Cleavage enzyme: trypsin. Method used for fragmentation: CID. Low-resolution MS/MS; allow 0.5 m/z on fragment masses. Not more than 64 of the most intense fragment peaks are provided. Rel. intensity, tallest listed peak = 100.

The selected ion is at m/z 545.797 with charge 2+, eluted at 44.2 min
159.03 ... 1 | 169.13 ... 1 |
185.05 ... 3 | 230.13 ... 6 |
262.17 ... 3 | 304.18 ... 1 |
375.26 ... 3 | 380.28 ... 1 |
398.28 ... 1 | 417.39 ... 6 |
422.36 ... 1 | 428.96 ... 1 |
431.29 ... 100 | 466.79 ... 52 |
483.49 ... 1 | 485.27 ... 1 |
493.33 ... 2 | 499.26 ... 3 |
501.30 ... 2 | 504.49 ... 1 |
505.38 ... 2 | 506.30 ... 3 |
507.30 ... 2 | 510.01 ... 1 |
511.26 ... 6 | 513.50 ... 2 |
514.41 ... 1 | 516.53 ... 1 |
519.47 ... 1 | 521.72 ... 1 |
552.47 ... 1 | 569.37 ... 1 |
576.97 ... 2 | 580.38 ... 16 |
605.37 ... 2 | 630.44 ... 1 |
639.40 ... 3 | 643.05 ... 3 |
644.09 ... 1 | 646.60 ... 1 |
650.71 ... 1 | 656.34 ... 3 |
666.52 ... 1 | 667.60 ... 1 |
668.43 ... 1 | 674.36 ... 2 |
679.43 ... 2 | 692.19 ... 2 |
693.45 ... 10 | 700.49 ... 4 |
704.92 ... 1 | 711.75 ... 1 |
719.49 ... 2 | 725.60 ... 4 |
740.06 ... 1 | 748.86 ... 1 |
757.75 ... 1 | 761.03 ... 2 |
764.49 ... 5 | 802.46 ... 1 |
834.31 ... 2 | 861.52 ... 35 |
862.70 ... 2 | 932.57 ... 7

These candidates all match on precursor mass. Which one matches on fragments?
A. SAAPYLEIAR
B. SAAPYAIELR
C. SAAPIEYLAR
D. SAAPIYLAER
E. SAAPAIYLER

Choice E, SAAPAIYLER. Series b and y, matched ions: 7 for A, 9 for B, 8 for C, 9 for D and 14 for E.

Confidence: 0.99
Matched peaks:
230.13 b3
417.39 y3
431.29 y7 2+
466.79 y8 2+
511.26 b6
580.38 y4
656.34 b7-H2O
674.36 b7
693.45 y5
764.49 y6
861.52 y7
862.70 y7 M+1
932.57 y8